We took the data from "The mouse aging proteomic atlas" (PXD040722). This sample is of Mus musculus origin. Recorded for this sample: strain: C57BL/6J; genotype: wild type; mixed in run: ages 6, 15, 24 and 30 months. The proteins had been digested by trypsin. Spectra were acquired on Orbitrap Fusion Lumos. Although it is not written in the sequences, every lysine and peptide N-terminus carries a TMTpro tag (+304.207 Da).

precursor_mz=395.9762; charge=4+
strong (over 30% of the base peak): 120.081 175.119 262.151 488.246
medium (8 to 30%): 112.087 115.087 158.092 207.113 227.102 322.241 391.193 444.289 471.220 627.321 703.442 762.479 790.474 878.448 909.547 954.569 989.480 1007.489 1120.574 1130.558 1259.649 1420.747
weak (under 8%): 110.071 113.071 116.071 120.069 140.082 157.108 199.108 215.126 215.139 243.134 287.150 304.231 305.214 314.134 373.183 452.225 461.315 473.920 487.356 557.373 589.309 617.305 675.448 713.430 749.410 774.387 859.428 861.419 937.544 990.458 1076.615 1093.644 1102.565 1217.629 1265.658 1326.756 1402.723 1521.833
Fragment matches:
175.119  y_1
262.151  y_2
391.193  y_3
488.246  y_4
878.448  y_7
1007.489  y_8
1120.574  y_9
461.315  b_1
703.442  b_3
790.474  b_4
937.544  b_5
1093.644  b_6
157.108  y_1-H2O
158.092  y_1-NH3
373.183  y_3-H2O
471.220  y_4-NH3
627.321  y_5-NH3
774.387  y_6-NH3
861.419  y_7-NH3
989.480  y_8-H2O
990.458  y_8-NH3
1102.565  y_9-H2O
557.373  b_2-NH3
1076.615  b_6-NH3
675.448  a_3
762.479  a_4
909.547  a_5
199.108  internal PE-CO
215.139  internal LE-CO
227.102  internal PE
243.134  internal LE
314.134  internal PES
112.087  Imm-R-NH3
120.081  Imm-F
305.214  tag ion
Suggested sequence: RLESFRPESR
Reliability: near certain, 99%
Mods: only the fixed ones
Formula: C62[13C]7H114N20[15N]2O20
Theoretical neutral mass: 1579.8755 Da
Mass error: +0.1 ppm
Explained intensity: 73%
Bonds covered: 9 of 9
Protein: Paladin (Pald1, P70261)
Location: 401-410
Species: Mus musculus